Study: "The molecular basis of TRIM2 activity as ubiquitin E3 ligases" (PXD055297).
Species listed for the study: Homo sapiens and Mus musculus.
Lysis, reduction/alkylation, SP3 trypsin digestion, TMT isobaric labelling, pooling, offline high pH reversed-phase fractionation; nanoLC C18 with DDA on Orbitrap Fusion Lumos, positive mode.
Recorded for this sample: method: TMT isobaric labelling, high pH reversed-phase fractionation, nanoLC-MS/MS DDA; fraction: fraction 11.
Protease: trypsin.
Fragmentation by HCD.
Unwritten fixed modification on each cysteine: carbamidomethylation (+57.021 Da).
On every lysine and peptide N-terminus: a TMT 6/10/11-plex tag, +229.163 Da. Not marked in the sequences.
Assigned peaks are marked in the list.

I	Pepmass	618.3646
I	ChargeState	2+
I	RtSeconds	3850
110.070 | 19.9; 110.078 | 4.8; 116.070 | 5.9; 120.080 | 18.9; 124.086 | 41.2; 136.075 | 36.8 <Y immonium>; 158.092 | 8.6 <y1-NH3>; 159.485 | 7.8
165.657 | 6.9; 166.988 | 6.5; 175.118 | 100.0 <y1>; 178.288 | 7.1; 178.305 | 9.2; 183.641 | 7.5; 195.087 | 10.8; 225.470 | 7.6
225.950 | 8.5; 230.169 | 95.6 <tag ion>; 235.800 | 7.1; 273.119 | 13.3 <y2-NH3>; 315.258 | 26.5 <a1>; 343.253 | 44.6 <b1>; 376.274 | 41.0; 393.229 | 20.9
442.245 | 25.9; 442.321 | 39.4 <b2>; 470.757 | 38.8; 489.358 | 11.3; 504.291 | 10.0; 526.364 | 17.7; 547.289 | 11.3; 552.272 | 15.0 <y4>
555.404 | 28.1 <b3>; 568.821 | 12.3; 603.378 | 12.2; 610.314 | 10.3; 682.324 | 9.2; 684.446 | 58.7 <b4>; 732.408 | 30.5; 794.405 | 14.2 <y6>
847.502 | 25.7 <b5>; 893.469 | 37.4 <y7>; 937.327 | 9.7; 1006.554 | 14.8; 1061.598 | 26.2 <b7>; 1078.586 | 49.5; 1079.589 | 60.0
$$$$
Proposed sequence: IVIEYVDR
Confidence in the match: 99%
Chemical formula: C54[13C]4H95N12[15N]O16; Matched intensity: 51%; Bond coverage: 6 of 7; Protein match: Complement factor I (CFI, P05156); Position in protein: 407-414; Species: Homo sapiens; Residues whose order the peaks leave open: V6-D7